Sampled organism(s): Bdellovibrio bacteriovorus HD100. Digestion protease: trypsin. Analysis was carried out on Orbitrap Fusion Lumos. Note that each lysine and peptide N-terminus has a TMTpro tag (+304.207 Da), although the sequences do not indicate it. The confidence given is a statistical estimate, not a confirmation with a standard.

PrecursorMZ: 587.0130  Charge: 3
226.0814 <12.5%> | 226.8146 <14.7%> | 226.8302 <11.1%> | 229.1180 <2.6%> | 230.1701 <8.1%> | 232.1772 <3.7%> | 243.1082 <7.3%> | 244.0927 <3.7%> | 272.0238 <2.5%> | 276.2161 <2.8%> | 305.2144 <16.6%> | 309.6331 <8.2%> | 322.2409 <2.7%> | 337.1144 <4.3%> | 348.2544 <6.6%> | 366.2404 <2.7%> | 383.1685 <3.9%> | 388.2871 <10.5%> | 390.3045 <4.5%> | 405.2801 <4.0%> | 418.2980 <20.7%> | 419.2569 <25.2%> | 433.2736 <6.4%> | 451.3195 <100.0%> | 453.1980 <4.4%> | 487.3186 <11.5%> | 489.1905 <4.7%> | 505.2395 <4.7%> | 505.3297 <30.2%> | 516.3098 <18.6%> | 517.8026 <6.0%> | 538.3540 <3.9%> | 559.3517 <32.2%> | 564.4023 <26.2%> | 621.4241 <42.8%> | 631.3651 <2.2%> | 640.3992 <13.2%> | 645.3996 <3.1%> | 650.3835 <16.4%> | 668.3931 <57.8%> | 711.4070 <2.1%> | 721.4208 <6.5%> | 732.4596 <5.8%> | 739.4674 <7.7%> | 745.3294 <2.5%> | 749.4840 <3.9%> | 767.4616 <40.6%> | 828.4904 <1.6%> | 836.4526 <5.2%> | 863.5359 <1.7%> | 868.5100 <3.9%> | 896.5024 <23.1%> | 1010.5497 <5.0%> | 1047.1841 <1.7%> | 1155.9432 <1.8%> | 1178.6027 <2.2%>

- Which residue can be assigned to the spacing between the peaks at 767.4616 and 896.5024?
  A difference of 129.0408 is observed; it matches glutamate (E), residue mass 129.0426.

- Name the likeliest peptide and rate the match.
  LSYVENQGLK
Confidence in the match: 99%
Not ruled out: none found

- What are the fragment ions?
  int(EN-H2O) at 226.0814, int(VE) at 229.1180, int(NQ) at 243.1082, int(EN) at 244.0927, tag ion at 305.2144, a1 at 390.3045, b1 at 418.2980, y1 at 451.3195, b2-H2O at 487.3186, b2 at 505.3297, y2 at 564.4023, y3 at 621.4241, a3 at 640.3992, b3-H2O at 650.3835, b3 at 668.3931, y4-NH3 at 732.4596, a4 at 739.4674, y4 at 749.4840, b4 at 767.4616, a5 at 868.5100, b5 at 896.5024, b6 at 1010.5497, b8-NH3 at 1178.6027

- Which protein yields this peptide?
  ATP-dependent DNA helicase RecG (recG, Q6MKR1), residues 676 to 685.

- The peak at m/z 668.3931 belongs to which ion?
  The ion b3 gives the peak at m/z 668.3931; it corresponds to the first 3 residues (LSY), charge 1+.

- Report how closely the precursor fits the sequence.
  Theoretical m/z = 587.0130, thus error = -0.1 ppm.

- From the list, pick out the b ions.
  b1, b2, b3, b4, b5 and b6.